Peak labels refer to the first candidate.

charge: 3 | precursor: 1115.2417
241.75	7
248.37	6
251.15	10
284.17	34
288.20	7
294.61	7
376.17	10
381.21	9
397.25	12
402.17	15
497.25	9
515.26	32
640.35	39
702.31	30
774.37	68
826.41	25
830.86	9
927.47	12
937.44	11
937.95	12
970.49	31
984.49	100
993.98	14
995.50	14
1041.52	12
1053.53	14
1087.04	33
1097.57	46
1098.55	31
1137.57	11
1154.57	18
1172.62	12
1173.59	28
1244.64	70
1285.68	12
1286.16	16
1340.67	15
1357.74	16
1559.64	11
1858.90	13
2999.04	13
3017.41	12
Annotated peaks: y2 +HK 284.17 | y3 +I 397.25 | y5 +GW 640.35 | y7 +AD 826.41 | y8 +T 927.47 | y9 +G 984.49 | y10 +L 1097.57 | y11 +F 1244.64 | y12 +L 1357.74 | y24++ 1285.68 | b3 +YTH 402.17 | b4 +L 515.26 | b7 +TGT 774.37 | b9 +PV 970.49 | b13 1340.67 | b18++ 937.44 | b19++ +L 993.98 | b4-H2O 497.25 | b10-H2O 1053.53 | b11-H2O 1154.57 | b20-H2O++ 1041.52 | b25-H2O++ 1286.16 | internal-HL 251.15
Best match: YTHLTGTPVTTPAGPTYDLLFLGTADGWIHK - 0.99
PTMs: none
Theoretical neutral mass: 3342.6925 Da
Mass error: +3.2 ppm
Explained intensity: 69%
Measured neutral mass: 3342.703 Da

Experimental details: Species sampled: Homo sapiens. The sample: strain: LoVo. The sample was digested using trypsin. Fragmentation method: HCD.